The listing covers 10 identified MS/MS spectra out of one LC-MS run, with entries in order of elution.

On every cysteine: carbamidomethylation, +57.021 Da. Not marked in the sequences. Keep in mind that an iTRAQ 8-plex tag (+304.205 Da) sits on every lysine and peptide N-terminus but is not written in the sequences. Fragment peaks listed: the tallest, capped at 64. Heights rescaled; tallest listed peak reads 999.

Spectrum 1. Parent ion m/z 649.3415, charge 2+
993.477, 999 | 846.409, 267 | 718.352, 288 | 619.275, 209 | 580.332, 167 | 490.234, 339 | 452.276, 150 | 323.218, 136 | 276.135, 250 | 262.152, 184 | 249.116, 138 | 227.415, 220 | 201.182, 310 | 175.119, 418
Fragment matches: 175.119 -> y1 | 452.276 -> b1 | 490.234 -> y4 | 580.332 -> b2 | 619.275 -> y5 | 718.352 -> y6 | 846.409 -> y7
Candidate: FQVENSNR (confidence 99%)

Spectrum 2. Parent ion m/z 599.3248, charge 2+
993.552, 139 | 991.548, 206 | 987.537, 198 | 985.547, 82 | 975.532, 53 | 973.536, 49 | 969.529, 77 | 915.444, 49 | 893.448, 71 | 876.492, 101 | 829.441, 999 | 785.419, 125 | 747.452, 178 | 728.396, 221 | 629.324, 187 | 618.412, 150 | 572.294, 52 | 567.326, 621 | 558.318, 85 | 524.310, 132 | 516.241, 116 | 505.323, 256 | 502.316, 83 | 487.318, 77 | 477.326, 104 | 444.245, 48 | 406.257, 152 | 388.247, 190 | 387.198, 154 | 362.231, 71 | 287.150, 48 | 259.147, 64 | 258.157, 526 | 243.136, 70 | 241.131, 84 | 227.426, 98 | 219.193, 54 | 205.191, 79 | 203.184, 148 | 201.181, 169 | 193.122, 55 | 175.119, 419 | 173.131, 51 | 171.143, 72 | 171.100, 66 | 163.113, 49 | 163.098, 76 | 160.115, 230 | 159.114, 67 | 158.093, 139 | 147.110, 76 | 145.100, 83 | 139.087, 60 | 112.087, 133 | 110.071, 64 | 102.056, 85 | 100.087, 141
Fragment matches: 102.056 -> imm E | 112.087 -> imm R-NH3 | 158.093 -> y1-NH3 | 175.119 -> y1 | 258.157 -> y2-CH4SO | 387.198 -> y3-CH4SO | 406.257 -> b1 | 477.326 -> a2 | 487.318 -> b2-H2O | 505.323 -> b2 | 516.241 -> y4-CH4SO | 567.326 -> p-CH4SO++ | 618.412 -> b3 | 629.324 -> y5-CH4SO | 747.452 -> b4 | 876.492 -> b5
Candidate: TVLEEM[Oxidation]R (confidence 98%)

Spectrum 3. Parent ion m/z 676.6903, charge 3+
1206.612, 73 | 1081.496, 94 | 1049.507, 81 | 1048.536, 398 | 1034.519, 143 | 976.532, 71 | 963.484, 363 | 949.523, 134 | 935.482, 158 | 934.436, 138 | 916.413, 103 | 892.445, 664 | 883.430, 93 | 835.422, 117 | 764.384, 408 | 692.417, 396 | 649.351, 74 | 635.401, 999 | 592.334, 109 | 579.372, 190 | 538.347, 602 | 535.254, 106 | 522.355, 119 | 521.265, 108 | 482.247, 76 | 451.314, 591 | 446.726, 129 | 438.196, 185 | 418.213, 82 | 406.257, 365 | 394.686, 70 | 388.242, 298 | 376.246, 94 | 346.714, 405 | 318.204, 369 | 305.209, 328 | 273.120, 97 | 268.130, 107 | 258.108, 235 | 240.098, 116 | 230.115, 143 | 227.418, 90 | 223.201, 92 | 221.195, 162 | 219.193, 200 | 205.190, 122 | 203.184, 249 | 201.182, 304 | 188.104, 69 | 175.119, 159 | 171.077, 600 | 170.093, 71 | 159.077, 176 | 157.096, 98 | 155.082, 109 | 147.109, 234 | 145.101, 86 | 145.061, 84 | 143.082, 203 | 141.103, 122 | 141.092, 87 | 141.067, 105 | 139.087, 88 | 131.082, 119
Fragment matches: 273.120 -> int(ASGG) | 305.209 -> cleaved tag | 318.204 -> y3++ | 406.257 -> b1 | 451.314 -> y1 | 538.347 -> y2 | 592.334 -> b2 | 635.401 -> y3 | 649.351 -> b3 | 764.384 -> b4 | 835.422 -> b5 | 892.445 -> b6 | 935.482 -> a7 | 963.484 -> b7 | 976.532 -> y8-H2O | 1034.519 -> b8
Candidate: TWGDAGAASGGGTPSK (confidence 99%)

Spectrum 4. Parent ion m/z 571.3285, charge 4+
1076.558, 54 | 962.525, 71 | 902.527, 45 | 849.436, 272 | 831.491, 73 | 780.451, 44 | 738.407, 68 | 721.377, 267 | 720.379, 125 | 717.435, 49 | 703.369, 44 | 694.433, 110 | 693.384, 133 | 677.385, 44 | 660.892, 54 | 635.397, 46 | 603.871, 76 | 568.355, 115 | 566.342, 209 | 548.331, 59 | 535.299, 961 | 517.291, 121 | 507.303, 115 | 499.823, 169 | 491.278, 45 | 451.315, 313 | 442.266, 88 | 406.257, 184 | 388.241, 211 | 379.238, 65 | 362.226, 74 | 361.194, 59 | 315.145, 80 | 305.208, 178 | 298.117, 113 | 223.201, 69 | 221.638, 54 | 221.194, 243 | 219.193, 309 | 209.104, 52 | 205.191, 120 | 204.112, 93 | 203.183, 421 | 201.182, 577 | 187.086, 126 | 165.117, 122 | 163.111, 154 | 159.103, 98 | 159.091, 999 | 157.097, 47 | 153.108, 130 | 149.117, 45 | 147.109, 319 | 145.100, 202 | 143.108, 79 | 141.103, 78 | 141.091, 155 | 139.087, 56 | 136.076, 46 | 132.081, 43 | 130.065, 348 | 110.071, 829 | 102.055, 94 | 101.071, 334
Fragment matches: 101.071 -> imm Q | 102.055 -> imm E | 110.071 -> imm H | 159.091 -> imm W | 209.104 -> int(AH) | 305.208 -> cleaved tag | 315.145 -> int(WQ) | 379.238 -> y4+++ | 406.257 -> b1 | 451.315 -> y1 | 499.823 -> y3++ | 507.303 -> a2 | 517.291 -> b2-H2O | 535.299 -> b2 | 548.331 -> y2-H2O | 566.342 -> y2 | 568.355 -> y4++ | 603.871 -> y5++ | 660.892 -> y6++ | 693.384 -> a3 | 703.369 -> b3-H2O | 717.435 -> y7++ | 721.377 -> b3 | 849.436 -> b4 | 962.525 -> b5 | 1076.558 -> b6
Candidate: TEWQLNAHKDK (confidence 99%)

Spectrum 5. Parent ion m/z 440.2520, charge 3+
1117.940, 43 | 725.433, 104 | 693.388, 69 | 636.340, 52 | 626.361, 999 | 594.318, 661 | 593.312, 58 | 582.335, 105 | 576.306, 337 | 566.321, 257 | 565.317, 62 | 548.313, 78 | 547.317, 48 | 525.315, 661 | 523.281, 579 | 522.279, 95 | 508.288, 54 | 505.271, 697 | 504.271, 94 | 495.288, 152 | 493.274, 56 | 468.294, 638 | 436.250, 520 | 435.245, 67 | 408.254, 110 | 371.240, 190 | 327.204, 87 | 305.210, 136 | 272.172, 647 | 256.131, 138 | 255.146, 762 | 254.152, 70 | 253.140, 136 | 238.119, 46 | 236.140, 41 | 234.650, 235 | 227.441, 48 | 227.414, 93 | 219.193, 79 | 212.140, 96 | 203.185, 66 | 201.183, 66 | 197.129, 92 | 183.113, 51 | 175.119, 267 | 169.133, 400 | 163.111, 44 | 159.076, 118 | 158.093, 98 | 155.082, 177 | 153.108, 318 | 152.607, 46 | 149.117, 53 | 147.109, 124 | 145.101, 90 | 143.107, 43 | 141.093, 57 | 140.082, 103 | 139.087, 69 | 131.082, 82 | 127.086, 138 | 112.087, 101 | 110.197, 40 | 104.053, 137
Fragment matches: 104.053 -> imm M | 112.087 -> imm R-NH3 | 127.086 -> int(GP-CO) | 131.082 -> int(SA-CO) | 155.082 -> int(GP) | 158.093 -> y1-NH3 | 159.076 -> int(SA) | 169.133 -> int(PV-CO) | 175.119 -> y1 | 197.129 -> int(PV) | 234.650 -> y4++ | 238.119 -> int(TGP-H2O) | 254.152 -> int(GPV) | 255.146 -> y2-NH3 | 256.131 -> int(TGP) | 272.172 -> y2 | 371.240 -> y3 | 408.254 -> a1 | 436.250 -> b1 | 468.294 -> y4 | 495.288 -> a2 | 505.271 -> b2-H2O | 508.288 -> y5-NH3 | 523.281 -> b2 | 525.315 -> y5 | 566.321 -> a3 | 576.306 -> b3-H2O | 594.318 -> b3 | 626.361 -> y6 | 693.388 -> b4 | 725.433 -> y7
Candidate: MSAVTGPVPR (confidence 99%)

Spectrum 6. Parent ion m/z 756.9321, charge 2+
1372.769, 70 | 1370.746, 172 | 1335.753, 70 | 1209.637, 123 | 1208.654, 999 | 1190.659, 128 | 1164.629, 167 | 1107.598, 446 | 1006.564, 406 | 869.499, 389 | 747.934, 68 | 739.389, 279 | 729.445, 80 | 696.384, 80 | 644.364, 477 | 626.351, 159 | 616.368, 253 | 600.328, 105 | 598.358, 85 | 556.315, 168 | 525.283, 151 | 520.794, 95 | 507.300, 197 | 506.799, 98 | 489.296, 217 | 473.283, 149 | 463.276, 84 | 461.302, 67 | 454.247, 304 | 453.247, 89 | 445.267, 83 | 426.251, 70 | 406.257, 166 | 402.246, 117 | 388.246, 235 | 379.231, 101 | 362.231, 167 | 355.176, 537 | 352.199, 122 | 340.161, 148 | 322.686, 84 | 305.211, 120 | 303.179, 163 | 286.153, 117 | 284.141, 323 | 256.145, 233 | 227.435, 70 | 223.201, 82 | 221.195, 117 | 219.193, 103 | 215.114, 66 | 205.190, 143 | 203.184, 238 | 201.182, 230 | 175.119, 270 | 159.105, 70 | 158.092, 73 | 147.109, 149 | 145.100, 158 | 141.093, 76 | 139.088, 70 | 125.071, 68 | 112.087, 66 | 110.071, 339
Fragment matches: 110.071 -> imm H | 112.087 -> imm R-NH3 | 158.092 -> y1-NH3 | 175.119 -> y1 | 215.114 -> y2-NH3 | 256.145 -> int(PW-CO) | 284.141 -> int(PW) | 286.153 -> y3-NH3 | 303.179 -> y3 | 305.211 -> cleaved tag | 352.199 -> int(THL) | 355.176 -> int(PWA) | 402.246 -> y4 | 406.257 -> b1 | 454.247 -> int(PWAV) | 473.283 -> y5 | 489.296 -> b2-H2O | 507.300 -> b2 | 520.794 -> b6++ | 525.283 -> int(PWAVA) | 556.315 -> b7++ | 616.368 -> a3 | 626.351 -> b3-H2O | 644.364 -> b3 | 739.389 -> y7-NH3 | 747.934 -> p-H2O++ | 869.499 -> y8 | 1006.564 -> y9 | 1107.598 -> y10
Candidate: TTHLPWAVAGR (confidence 99%)

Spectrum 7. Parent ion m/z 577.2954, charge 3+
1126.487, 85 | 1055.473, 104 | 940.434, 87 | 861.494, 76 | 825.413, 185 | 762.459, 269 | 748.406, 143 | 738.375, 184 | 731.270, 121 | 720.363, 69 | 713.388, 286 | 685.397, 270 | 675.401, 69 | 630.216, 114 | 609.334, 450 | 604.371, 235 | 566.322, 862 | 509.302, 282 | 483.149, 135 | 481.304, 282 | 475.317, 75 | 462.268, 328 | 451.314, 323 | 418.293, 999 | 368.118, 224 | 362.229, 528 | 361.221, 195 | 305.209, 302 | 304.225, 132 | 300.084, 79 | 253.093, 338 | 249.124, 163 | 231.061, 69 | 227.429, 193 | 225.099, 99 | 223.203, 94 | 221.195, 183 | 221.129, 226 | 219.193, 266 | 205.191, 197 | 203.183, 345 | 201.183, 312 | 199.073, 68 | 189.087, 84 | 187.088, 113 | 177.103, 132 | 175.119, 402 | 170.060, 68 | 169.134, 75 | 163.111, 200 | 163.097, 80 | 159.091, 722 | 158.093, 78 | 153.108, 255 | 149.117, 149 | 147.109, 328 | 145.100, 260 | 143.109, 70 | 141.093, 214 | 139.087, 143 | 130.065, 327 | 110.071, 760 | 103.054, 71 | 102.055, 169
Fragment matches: 102.055 -> imm E | 158.093 -> y1-NH3 | 159.091 -> imm W | 175.119 -> y1 | 361.221 -> y3 | 418.293 -> b1 | 462.268 -> y4 | 604.371 -> b2 | 609.334 -> y5 | 675.401 -> b3 | 720.363 -> y6-H2O | 738.375 -> y6 | 825.413 -> y7 | 940.434 -> y8 | 1055.473 -> y9 | 1126.487 -> y10
Candidate: LWADDSEFTSVR (confidence 99%)

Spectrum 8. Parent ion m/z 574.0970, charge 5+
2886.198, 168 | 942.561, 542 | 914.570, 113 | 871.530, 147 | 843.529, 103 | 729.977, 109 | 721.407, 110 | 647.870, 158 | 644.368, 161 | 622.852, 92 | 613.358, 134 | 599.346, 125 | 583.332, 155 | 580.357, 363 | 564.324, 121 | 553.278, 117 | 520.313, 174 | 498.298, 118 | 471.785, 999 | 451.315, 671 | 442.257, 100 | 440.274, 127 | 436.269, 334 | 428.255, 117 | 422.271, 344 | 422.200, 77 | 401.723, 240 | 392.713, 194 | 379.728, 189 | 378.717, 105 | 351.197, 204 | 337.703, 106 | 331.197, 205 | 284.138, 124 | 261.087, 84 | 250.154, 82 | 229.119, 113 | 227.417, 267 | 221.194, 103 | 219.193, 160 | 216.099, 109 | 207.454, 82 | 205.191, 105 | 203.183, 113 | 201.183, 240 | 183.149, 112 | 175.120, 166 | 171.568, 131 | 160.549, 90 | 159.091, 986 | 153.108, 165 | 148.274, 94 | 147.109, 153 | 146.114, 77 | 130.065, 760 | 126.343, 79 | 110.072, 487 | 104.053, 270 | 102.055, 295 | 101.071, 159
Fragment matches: 101.071 -> imm Q | 102.055 -> imm E | 104.053 -> imm M | 159.091 -> imm W | 216.099 -> int(SQ) | 229.119 -> int(VE) | 261.087 -> int(ME) | 284.138 -> int(PW) | 331.197 -> b3++ | 379.728 -> b4++ | 436.269 -> b5++ | 451.315 -> y1 | 471.785 -> b6++ | 520.313 -> b7++ | 580.357 -> y2 | 613.358 -> b8++ | 644.368 -> b3-NH3 | 647.870 -> b9-H2O++ | 843.529 -> a5 | 871.530 -> b5 | 914.570 -> a6 | 942.561 -> b6
Candidate: RAEPLAPWSQVEGMEDWEK (confidence 90%)

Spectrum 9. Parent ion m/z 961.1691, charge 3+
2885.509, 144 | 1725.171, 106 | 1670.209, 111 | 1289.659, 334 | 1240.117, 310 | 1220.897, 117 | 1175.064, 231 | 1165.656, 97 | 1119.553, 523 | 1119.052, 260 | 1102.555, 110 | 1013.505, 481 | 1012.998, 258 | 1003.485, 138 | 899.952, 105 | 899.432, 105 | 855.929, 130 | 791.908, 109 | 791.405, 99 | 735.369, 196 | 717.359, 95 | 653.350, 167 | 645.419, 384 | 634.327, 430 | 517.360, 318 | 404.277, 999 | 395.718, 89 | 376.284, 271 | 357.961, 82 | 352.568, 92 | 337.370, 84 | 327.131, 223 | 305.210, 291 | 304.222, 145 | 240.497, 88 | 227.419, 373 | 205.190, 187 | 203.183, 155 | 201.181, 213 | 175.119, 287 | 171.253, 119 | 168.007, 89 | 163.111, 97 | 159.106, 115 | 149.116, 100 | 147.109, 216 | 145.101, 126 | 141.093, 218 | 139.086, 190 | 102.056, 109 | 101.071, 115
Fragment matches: 101.071 -> imm Q | 102.056 -> imm E | 175.119 -> y1 | 305.210 -> cleaved tag | 327.131 -> int(PDN) | 376.284 -> a1 | 395.718 -> y6++ | 404.277 -> b1 | 517.360 -> b2 | 634.327 -> y5 | 645.419 -> b3 | 653.350 -> y11++ | 791.405 -> y13++ | 791.908 -> y13++ 13C | 855.929 -> y14++ | 899.432 -> y15++ | 1003.485 -> y8-NH3 | 1012.998 -> y17++ | 1013.505 -> y17++ 13C | 1102.555 -> y9-NH3 | 1119.052 -> y19++ | 1119.553 -> y19++ 13C
Candidate: VLQPDNLSEFESVVTERPQFSR (confidence 99%)

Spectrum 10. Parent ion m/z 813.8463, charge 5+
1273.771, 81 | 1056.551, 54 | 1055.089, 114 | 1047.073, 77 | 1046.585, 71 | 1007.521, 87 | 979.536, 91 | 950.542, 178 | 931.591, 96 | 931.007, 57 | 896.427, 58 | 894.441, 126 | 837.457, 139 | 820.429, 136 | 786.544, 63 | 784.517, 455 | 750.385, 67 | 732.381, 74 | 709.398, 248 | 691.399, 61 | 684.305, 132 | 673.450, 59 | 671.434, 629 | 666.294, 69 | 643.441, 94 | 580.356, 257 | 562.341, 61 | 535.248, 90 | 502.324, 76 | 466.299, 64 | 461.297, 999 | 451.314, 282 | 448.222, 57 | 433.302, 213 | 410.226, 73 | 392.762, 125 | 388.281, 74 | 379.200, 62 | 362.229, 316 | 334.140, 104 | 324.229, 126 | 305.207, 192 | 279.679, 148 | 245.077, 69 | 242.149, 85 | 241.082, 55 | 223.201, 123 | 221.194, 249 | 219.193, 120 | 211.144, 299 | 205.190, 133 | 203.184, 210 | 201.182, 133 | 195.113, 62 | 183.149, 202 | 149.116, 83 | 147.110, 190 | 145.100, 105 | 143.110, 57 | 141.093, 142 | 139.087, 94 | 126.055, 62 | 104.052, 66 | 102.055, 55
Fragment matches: 102.055 -> imm E | 104.052 -> imm M | 183.149 -> int(PI-CO) | 195.113 -> int(PP) | 211.144 -> int(PI) | 242.149 -> int(LQ) | 245.077 -> int(DE) | 324.229 -> int(PII) | 362.229 -> b1 | 410.226 -> y4-H2O++ | 433.302 -> a2 | 451.314 -> y1 | 461.297 -> b2 | 562.341 -> y2-H2O | 580.356 -> y2 | 643.441 -> a4 | 671.434 -> b4 | 691.399 -> y3-H2O | 709.398 -> y3 | 750.385 -> int(DDSK) | 784.517 -> b5 | 820.429 -> y4-NH3 | 837.457 -> y4 | 931.591 -> b6 | 950.542 -> y5 | 1046.585 -> y6-NH3 | 1055.089 -> b14++ | 1273.771 -> y8
Candidate: GVPIIFADELDDSKPPPSSSMPLILQEEK (confidence 90%)

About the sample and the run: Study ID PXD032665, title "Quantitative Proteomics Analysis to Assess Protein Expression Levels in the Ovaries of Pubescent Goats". The specimen is from Capra hircus. Digestion: trypsin. Data were collected on Q Exactive HF.